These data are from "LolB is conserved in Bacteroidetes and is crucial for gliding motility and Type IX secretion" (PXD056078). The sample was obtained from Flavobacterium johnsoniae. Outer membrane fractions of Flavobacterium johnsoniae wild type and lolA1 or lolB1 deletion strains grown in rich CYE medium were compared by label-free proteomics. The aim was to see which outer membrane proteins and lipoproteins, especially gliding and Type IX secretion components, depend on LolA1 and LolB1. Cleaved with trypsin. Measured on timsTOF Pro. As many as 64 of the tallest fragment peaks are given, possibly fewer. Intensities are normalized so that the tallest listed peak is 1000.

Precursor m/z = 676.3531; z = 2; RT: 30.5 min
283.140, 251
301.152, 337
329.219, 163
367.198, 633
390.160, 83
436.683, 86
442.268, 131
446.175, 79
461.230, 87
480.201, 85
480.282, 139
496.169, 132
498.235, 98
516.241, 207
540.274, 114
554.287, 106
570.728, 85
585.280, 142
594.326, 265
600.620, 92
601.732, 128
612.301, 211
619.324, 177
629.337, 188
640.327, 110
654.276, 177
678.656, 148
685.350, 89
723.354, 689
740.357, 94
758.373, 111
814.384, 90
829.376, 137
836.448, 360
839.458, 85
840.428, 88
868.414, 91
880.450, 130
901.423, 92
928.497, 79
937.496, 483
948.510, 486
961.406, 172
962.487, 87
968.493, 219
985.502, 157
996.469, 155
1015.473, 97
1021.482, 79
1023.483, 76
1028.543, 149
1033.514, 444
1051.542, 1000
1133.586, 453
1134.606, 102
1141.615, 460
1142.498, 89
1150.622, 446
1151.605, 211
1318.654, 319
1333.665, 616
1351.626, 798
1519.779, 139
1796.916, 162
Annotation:
y3 +YGK: 367.198
y4 +I: 480.282
y5 +N: 594.326
y6 +E: 723.354
y7 +L: 836.448
y8 +T: 937.496
y9 +N: 1051.542
y10 +V: 1150.622
y11²⁺ +S: 619.324
b3 +NSV: 301.152
b5 +NT: 516.241
b6 +L: 629.337
b7 +E: 758.373
b9 +NI: 985.502
y9-H2O: 1033.514
y10-NH3: 1133.586
b3-H2O: 283.140
b5-H2O: 498.235
b6-NH3: 612.301
b7-H2O: 740.357
Shortlist:
1) NSVNTLENIYGK: 90%
Modifications: none | Calculated mass: 1350.6779 Da | Precursor mass error: +10.1 ppm | Cleavages seen: 9 of 11 | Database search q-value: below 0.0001 | Protein: Amidohydrolase (SAMN05444388_10273, A0A1M5IFA1) | Order not fixed by the main ion series: Y10-K12